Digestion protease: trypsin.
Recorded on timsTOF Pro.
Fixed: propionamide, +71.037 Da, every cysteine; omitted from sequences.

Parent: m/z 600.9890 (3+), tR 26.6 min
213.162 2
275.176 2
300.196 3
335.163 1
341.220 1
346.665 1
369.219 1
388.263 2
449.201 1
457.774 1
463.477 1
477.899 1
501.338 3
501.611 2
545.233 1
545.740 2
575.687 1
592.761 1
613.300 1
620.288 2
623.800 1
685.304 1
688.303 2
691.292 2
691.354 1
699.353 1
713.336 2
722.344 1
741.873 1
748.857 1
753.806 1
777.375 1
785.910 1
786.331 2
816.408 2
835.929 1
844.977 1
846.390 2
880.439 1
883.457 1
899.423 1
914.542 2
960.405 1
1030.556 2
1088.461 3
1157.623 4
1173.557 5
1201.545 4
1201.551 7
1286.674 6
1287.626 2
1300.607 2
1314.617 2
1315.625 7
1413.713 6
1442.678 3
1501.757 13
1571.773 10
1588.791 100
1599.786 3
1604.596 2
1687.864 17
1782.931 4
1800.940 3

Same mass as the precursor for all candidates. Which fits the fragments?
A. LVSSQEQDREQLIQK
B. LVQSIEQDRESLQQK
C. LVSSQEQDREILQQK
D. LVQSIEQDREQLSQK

Candidate A, LVSSQEQDREQLIQK. Ion matches (b and y): 14 for A, 5 for B, 10 for C and 5 for D.

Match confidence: 99%
Peaks accounted for:
1588.791: y13
1687.864: y14
1501.757: y12
1571.773: y13-NH3
1413.713: b12
1286.674: y10
1157.623: y9
1800.940: parent
501.338: y4
300.196: b3
388.263: y3
1300.607: b11
914.542: y7
213.162: b2
275.176: y2
699.353: y11-NH3^2
457.774: y7^2
835.929: y14-NH3^2
369.219: b4-H2O